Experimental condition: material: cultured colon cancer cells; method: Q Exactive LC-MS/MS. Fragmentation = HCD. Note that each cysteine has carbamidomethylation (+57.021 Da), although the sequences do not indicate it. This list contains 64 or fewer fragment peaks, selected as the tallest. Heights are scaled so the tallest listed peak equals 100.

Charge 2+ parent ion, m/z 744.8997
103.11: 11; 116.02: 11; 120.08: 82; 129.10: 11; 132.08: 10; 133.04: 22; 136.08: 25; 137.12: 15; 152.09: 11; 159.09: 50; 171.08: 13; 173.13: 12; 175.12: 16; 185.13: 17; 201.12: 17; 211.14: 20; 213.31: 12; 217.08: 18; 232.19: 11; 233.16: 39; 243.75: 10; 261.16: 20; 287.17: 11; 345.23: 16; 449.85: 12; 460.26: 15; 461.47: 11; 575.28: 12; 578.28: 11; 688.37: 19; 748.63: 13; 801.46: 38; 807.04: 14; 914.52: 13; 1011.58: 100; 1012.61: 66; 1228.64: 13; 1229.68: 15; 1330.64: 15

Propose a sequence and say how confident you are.
1. LFGCPLLLDDVAR, 0.99

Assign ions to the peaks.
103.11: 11 ?; 116.02: 11 ?; 120.08: 82 immonium F; 129.10: 11 ?; 132.08: 10 ?; 133.04: 22 immonium C(cam); 136.08: 25 ?; 137.12: 15 ?; 152.09: 11 ?; 159.09: 50 ?; 171.08: 13 ?; 173.13: 12 ?; 175.12: 16 y1; 185.13: 17 ?; 201.12: 17 ?; 211.14: 20 internal PL; 213.31: 12 ?; 217.08: 18 ?; 232.19: 11 ?; 233.16: 39 a2; 243.75: 10 ?; 261.16: 20 b2; 287.17: 11 ?; 345.23: 16 y3; 449.85: 12 ?; 460.26: 15 y4; 461.47: 11 ?; 575.28: 12 y5; 578.28: 11 ?; 688.37: 19 y6; 748.63: 13 ?; 801.46: 38 y7; 807.04: 14 ?; 914.52: 13 b8; 1011.58: 100 y9; 1012.61: 66 ?; 1228.64: 13 y11; 1229.68: 15 ?; 1330.64: 15 ?

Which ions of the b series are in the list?
b2 and b8.